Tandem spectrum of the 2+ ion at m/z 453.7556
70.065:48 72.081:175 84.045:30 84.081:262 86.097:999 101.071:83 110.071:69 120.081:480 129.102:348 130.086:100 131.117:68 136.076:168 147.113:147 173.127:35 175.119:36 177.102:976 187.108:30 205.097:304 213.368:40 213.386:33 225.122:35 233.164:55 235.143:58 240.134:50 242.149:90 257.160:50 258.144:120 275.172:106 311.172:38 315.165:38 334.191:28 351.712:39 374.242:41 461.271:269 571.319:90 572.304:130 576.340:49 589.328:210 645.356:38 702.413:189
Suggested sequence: GFLQSVQK - 99%
Modifications: none
Theoretical neutral mass: 905.4971 Da
Error: -0.5 ppm
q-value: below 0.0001
Precursor neutral mass: 905.497 Da
Residues the ladder does not order: G1-F2
Ions assigned: y1 (147.113), y2 (275.172), y3 (374.242), y4 (461.271), y5 (589.328), y6 (702.413), y6^2+ (351.712), b2 (205.097), y1-H2O (129.102), y1-NH3 (130.086), y2-H2O (257.160), y2-NH3 (258.144), y5-H2O (571.319), y5-NH3 (572.304), a2 (177.102), SV internal (187.108), LQ internal (242.149), QSV internal (315.165), V immonium (72.081), Q-NH3 immonium (84.045), K-NH3 immonium (84.081), L/I immonium (86.097), Q immonium (101.071), F immonium (120.081)

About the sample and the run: Biological source: Maribacter sp. MAR_2009_72. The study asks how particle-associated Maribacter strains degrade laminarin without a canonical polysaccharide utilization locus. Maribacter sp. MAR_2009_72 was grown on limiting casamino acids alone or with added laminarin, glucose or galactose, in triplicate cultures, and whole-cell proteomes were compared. Cells pelleted, bead-beating lysis, short SDS-PAGE run, in-gel trypsin digestion, C18 desalting; EASY-nLC 1200 with self-packed C18 column, 85 min gradient, Q Exactive HF data-dependent top 15 acquisition, label-free quantification. The sample: strain: MAR_2009_72 (DSM 29384); material: cells; medium: HaHa_100V with 0.3 g/L casamino acids; treatment: galactose; dose: 2 g/L; time: harvest at OD600 0.25. Proteolytic enzyme: trypsin. Instrument = Q Exactive HF; fragmentation = HCD.